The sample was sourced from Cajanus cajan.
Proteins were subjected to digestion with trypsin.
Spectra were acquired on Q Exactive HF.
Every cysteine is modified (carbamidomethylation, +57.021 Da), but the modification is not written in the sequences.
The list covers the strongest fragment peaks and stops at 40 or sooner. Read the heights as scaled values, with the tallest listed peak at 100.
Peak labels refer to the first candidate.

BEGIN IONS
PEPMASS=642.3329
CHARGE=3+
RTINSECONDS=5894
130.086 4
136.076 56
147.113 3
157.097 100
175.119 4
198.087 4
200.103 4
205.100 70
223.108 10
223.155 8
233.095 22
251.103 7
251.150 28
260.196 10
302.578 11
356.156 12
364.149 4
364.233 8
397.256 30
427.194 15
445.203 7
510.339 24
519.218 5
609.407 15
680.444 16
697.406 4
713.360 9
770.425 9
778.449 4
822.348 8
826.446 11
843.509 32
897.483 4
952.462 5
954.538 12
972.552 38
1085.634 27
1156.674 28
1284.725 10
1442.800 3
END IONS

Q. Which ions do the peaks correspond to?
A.
- 147.11: y1
- 260.20: y2
- 397.26: y3
- 510.34: y4
- 609.41: y5
- 680.44: y6
- 843.51: y7
- 972.55: y8
- 1085.63: y9
- 1156.67: y10
- 1284.73: y12
- 1442.80: y14
- 233.10: b2
- 130.09: y1-NH3
- 954.54: y8-H2O
- 822.35: b9-H2O
- 205.10: a2
- 200.10: int(GAA)
- 223.11: int(YS-CO)
- 223.16: int(LH-CO)
- 251.10: int(YS)
- 251.15: int(LH)
- 364.15: int(EYA)
- 364.23: int(LHL)
- 136.08: Imm-Y

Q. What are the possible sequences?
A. TMYSGTGAAIEYAVLHLK (prob. 99%)

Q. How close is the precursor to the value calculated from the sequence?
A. The deviation from the calculated m/z of 642.3328 is +0.2 ppm.

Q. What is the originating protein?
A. Carbonic anhydrase (KK1_001104, A0A151SJ86), residues 121 to 138.

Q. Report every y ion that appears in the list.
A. y1, y2, y3, y4, y5, y6, y7, y8, y9, y10, y12 and y14.

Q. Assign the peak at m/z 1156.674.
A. m/z 1156.674, ion y10, the last 10 residues (AIEYAVLHLK), charge 1+.